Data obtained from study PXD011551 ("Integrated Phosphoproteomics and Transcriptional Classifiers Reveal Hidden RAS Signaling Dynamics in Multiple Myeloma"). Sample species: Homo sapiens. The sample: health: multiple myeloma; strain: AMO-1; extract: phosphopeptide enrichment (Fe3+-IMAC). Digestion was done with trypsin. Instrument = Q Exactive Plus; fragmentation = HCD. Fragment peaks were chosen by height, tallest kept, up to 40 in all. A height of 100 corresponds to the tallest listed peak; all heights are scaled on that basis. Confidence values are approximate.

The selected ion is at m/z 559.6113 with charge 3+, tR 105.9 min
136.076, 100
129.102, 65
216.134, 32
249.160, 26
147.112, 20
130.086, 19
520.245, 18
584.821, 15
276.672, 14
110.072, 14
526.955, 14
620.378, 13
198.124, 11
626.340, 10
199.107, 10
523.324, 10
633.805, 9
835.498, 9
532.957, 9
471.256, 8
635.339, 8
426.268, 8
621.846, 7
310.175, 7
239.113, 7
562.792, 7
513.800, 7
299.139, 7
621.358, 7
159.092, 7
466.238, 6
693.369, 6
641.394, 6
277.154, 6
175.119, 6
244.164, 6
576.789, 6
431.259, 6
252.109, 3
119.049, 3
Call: LRGRS(ph)FAGNLNTYK
ID confidence: strong, 90%
Modifications: phosphorylation on S5
Theoretical neutral mass: 1675.8196 Da
Explained intensity: 55%
Bonds covered: 5 of 13
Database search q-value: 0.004
Taxon: Homo sapiens
Explained peaks:
- 147.112: y1 +K
- 310.175: y2 +Y
- 520.245: b9++
- 576.789: b10++ +L
- 633.805: b11++ +N
- 129.102: y1-H2O
- 130.086: y1-NH3
- 276.672: b5-H3PO4++
- 471.256: b9-H3PO4++
- 584.821: b11-H3PO4++
- 635.339: b12-H3PO4++
- 526.955: p-H3PO4+++
- 136.076: imm Y